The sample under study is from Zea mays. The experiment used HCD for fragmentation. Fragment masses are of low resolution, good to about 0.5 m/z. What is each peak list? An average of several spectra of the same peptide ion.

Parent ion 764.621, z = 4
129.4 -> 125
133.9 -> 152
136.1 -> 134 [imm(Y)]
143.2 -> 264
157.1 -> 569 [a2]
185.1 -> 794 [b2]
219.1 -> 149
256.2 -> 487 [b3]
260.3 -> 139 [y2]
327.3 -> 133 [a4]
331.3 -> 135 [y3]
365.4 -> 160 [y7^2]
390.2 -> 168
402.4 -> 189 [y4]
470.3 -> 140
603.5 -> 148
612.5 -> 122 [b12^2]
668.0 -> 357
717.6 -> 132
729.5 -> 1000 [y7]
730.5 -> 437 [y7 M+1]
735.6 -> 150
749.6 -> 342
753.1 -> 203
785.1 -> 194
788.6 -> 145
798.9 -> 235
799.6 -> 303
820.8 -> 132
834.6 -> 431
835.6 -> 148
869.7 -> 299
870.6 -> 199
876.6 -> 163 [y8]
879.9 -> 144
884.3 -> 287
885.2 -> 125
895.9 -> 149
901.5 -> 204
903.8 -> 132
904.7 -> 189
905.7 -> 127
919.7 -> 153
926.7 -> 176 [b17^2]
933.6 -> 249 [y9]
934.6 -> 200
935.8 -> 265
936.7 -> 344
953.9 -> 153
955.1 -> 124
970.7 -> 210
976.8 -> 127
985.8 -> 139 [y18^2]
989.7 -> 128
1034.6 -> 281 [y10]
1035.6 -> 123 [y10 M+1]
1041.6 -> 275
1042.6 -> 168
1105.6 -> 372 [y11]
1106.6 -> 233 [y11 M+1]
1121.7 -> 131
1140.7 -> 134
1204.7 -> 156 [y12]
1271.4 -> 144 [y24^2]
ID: IAAVC(cam)NDASIAHAEHQYVATGM(ox)PTEAALK
How sure: secure, 99%
Cleavages seen: 14 of 28